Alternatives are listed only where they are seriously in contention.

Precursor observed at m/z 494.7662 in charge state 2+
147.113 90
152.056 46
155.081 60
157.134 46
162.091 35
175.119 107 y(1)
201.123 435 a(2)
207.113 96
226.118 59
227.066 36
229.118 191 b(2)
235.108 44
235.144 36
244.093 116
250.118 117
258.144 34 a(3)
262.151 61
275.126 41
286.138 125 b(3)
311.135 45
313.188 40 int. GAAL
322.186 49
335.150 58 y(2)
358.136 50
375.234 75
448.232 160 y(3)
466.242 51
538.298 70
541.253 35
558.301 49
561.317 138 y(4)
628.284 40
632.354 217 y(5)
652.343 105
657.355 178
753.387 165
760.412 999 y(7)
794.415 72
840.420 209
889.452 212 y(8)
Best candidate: VEGAALLC[+57.0215]R [99%]
Elemental formula: C41H73N13O13S
Calculated monoisotopic mass: 987.5172 Da
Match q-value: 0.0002
From protein: Protein FAM76A (CELE_K04F10.7, O44772)
Order taken from the database: none

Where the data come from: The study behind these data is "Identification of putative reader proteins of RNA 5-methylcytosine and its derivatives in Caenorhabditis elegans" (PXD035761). Origin (species): Caenorhabditis elegans. Recorded for this sample: material: whole worm lysate, RNA bait pulldown; time: gravid adult; medium: NGM plates with E. coli HB101. For digestion, trypsin was used. Acquisition was done on Q Exactive. Where isotope peaks gave a fragment's charge, it was converted to its singly charged m/z.